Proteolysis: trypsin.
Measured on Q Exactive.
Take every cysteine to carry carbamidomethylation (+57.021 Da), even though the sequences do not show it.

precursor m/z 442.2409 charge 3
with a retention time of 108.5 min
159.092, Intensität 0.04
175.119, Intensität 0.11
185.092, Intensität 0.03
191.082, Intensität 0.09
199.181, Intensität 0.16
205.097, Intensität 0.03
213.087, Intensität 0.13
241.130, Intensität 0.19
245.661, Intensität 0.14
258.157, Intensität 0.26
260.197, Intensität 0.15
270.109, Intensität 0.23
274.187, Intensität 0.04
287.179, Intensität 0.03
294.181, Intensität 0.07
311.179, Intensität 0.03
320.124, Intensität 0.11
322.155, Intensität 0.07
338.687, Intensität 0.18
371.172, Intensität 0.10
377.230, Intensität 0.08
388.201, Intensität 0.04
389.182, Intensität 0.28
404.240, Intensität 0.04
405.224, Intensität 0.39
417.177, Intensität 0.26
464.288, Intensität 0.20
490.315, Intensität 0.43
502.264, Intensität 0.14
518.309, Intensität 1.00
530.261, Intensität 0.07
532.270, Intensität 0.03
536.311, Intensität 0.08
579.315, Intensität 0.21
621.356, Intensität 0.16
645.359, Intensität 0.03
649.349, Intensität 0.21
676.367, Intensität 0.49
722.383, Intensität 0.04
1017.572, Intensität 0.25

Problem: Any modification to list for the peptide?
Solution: No, nothing to report.

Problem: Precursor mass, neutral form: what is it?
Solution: Applying (m/z − 1.00728) × 3 yields 1323.701 Da.

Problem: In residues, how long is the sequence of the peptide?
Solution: The peptide is 11 residues long.

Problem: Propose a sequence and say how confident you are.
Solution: TRFLMPDGFLK (near certain)

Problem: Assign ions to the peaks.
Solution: {"int PD-CO": 185.09, "int GF": 205.10, "int PD": 213.09, "b2-NH3": 241.13, "b2": 258.16, "y2": 260.20, "int PDG": 270.11, "int DGF": 320.12, "y6^2": 338.69, "a3": 377.23, "b3-NH3": 388.20, "b3": 405.22, "int PDGF": 417.18, "y4": 464.29, "a4": 490.32, "b4": 518.31, "int PDGFL": 530.26, "y5": 579.32, "a5": 621.36, "b5": 649.35, "y6": 676.37}

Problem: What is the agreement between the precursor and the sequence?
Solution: The calculated m/z comes out at 442.2409, for an error of 0.0 ppm.

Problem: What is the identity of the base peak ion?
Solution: m/z 518.309 is labelled b4, which refers to the first 4 residues (TRFL), charge 1+.

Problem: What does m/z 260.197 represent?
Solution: m/z 260.197 is labelled y2, which refers to the last 2 residues (LK), charge 1+.

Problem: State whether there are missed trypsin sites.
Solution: 1 altogether: after R2.